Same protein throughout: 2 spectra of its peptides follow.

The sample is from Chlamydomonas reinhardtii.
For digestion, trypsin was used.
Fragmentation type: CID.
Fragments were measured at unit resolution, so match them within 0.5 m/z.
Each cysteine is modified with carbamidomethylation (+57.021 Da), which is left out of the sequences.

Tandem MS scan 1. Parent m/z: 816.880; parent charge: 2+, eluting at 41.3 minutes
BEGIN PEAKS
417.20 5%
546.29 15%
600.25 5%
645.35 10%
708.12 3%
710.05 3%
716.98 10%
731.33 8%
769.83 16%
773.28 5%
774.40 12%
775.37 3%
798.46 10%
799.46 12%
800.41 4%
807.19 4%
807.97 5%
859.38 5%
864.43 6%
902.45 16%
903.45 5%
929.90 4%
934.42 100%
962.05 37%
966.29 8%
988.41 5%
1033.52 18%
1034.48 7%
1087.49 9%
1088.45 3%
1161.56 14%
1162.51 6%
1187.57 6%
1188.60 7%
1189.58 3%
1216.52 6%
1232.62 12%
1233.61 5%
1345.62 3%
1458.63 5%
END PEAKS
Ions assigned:
| m/z | ion |
|---|---|
| 417.20 | y3 |
| 546.29 | y4 |
| 645.35 | y5 |
| 774.40 | y6 |
| 902.45 | y7 |
| 1033.52 | y8 |
| 1161.56 | y9 |
| 1232.62 | y10 |
| 716.98 | y12^2 |
| 600.25 | b6 |
| 731.33 | b7 |
| 859.38 | b8 |
| 988.41 | b9 |
| 1087.49 | b10 |
| 1216.52 | b11 |
| 1345.62 | b12 |
| 1458.63 | b13 |
| 1188.60 | a11 |
| 807.97 | parent-H2O^2 |
| 775.37 | y6 13C |
| 903.45 | y7 13C |
| 1034.48 | y8 13C |
| 1088.45 | b10 13C |
| 1162.51 | y9 13C |
| 1233.61 | y10 13C |
Sequence: AEAEAQMQEVEELR
Confidence: 0.99

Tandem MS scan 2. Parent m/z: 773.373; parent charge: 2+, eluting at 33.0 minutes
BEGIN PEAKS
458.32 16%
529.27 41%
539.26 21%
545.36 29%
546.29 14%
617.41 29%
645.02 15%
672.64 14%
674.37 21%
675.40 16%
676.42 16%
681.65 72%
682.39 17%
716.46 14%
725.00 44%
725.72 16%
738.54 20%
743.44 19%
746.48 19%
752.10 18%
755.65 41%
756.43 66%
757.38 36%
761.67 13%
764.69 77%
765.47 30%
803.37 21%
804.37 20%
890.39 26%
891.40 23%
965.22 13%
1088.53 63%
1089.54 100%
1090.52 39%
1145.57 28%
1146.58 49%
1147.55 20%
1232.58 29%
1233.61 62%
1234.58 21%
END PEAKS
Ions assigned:
| m/z | ion |
|---|---|
| 545.36 | y5 |
| 674.37 | y6 |
| 803.37 | y7 |
| 890.39 | y8 |
| 1088.53 | y10 |
| 1145.57 | y11 |
| 1232.58 | y12 |
| 681.65 | y13^2 |
| 458.32 | b5 |
| 743.44 | b8 |
| 764.69 | parent-H2O^2 |
| 546.29 | y5 13C |
Sequence: ALESGPTSEEADALR
Confidence: 0.99

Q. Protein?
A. Methyl-accepting transducer domain-containing protein (CHLRE_12g560450v5, A0A2K3D5H8).